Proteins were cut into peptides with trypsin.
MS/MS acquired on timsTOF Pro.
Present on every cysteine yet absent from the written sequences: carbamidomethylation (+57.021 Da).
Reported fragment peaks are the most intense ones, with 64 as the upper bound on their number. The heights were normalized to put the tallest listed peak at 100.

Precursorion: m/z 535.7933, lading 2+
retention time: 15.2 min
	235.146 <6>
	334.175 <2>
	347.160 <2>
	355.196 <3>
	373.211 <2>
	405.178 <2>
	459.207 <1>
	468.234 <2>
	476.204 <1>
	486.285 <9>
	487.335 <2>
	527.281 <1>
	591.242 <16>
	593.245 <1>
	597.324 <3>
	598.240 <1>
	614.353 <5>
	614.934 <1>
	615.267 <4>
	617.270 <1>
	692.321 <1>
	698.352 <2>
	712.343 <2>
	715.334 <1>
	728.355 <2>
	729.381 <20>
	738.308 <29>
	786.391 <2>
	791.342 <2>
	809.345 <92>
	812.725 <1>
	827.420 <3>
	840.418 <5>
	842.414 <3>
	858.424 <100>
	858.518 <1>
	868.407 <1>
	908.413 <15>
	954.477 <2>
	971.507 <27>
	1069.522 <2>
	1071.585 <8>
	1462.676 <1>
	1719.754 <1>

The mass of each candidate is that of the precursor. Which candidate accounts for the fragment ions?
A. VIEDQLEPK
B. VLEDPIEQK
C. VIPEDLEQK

The answer is A.

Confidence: 0.99
Fragment assignments: y3-H2O at 355.20, y3 at 373.21, prec-NH3++ at 527.28, y5-NH3 at 597.32, y5 at 614.35, y6 at 729.38, b7 at 827.42, y7-H2O at 840.42, y7 at 858.42, y8-NH3 at 954.48, y8 at 971.51
Another precursor seems to contribute: YVAFDEDGR [z=2] - b3 at 334.18, y5 at 591.24, y6 at 738.31, y7 at 809.35, y8 at 908.41